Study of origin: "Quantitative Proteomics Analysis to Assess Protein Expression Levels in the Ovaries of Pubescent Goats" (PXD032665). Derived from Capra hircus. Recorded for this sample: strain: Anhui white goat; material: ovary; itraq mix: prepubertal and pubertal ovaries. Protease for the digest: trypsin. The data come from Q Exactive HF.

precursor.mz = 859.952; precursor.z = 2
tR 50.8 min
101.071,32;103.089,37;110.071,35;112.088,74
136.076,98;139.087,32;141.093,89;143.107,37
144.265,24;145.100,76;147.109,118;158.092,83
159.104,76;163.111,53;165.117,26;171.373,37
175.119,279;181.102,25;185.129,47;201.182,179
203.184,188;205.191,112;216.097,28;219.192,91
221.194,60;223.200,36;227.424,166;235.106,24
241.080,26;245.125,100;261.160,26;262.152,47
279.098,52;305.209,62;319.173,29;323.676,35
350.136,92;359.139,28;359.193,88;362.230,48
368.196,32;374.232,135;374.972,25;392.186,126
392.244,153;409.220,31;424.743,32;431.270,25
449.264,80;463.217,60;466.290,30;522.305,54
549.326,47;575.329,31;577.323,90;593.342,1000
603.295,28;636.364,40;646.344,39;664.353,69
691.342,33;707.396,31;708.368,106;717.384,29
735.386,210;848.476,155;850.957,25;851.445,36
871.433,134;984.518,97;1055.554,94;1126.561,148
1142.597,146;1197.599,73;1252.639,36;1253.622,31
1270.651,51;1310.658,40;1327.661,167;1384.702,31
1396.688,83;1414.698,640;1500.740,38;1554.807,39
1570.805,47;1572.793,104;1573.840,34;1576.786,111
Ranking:
#1 (+304.21)-SGQSALYDALFSR: 99%
Calculated mass: 1717.8942 Da
Intensity explained: 58%
Bond coverage: 12 of 12
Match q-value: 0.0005
Neutral mass: 1717.889 Da
Order taken from the database: none
Peaks accounted for: 175.119: y1, 262.152: y2, 409.220: y3, 522.305: y4, 593.342: y5, 708.368: y6, 871.433: y7, 984.518: y8, 1055.554: y9, 1142.597: y10, 1270.651: y11, 1327.661: y12, 392.244: b1, 449.264: b2, 577.323: b3, 664.353: b4, 735.386: b5, 848.476: b6, 1126.561: b8, 1197.599: b9, 158.092: y1-NH3, 245.125: y2-NH3, 392.186: y3-NH3, 575.329: y5-H2O, 691.342: y6-NH3, 1252.639: y11-H2O, 1253.622: y11-NH3, 1310.658: y12-NH3, 646.344: b4-H2O, 717.384: b5-H2O, 549.326: a3, 636.364: a4, 707.396: a5, 850.957: p-H2O^2, 851.445: p-NH3^2, 185.129: AL internal, 216.097: QS internal, 235.106: FS internal, 261.160: LF internal, 279.098: YD internal, 350.136: YDA internal, 463.217: ALYD internal, 101.071: immonium Q, 112.088: immonium R-NH3, 136.076: immonium Y